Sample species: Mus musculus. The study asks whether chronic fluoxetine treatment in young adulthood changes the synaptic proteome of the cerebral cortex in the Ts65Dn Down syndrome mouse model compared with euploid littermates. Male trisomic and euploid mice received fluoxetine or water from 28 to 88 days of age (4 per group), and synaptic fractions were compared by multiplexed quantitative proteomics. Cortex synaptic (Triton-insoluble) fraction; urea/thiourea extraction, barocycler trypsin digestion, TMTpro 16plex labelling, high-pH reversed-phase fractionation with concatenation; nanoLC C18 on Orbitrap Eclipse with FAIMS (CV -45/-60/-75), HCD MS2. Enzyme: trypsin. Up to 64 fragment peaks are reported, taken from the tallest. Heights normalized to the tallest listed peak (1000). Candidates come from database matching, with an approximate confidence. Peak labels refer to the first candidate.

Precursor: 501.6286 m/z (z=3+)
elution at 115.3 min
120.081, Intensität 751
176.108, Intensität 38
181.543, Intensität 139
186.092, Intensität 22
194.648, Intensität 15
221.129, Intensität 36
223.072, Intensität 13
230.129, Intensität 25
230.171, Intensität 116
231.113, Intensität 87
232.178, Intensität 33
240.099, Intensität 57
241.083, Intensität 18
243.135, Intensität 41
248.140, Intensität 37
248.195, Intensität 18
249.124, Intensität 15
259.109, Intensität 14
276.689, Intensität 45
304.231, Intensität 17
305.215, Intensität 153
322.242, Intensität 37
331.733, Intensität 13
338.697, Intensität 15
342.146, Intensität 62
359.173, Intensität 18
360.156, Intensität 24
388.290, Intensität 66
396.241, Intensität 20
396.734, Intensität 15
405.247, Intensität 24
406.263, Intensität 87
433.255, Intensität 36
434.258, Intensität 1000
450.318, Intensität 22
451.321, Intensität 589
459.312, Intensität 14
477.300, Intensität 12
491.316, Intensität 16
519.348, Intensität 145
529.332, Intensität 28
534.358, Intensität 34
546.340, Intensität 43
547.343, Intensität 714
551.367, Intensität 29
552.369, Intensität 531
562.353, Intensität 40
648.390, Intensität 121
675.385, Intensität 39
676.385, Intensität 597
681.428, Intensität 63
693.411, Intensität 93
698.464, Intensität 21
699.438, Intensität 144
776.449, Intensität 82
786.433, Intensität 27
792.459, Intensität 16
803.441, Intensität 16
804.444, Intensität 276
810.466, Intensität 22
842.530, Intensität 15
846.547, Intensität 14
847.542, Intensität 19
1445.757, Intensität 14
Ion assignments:
| m/z | ion |
|---|---|
| 451.321 | y1 +K(tmtpro) |
| 552.369 | y2 +T |
| 276.689 | y2++ |
| 699.438 | y3 +F |
| 434.258 | b1 +(tmtpro)-E |
| 547.343 | b2 +L |
| 676.385 | b3 +E |
| 804.444 | b4 +Q |
| 534.358 | y2-H2O |
| 681.428 | y3-H2O |
| 810.466 | y4-NH3 |
| 405.247 | y4-H2O++ |
| 529.332 | b2-H2O |
| 786.433 | b4-H2O |
| 406.263 | a1 |
| 519.348 | a2 |
| 648.390 | a3 |
| 776.449 | a4 |
| 221.129 | int(FT-CO) |
| 231.113 | int(FT-H2O) |
| 243.135 | int(LE) |
| 249.124 | int(FT) |
| 120.081 | F immonium |
| 305.215 | cleaved tag |
Hits:
* (tmtpro)-ELEQFTK(tmtpro) [near certain, 99%]
Modified residues: a TMTpro tag on the N-terminus and a TMTpro tag on K7; Calculated mass: 1501.8637 Da; Error: +0.2 ppm; Matched intensity: 81%; Cleavages seen: 6 of 6; Neutral mass: 1501.864 Da; Order not fixed by the main ion series: none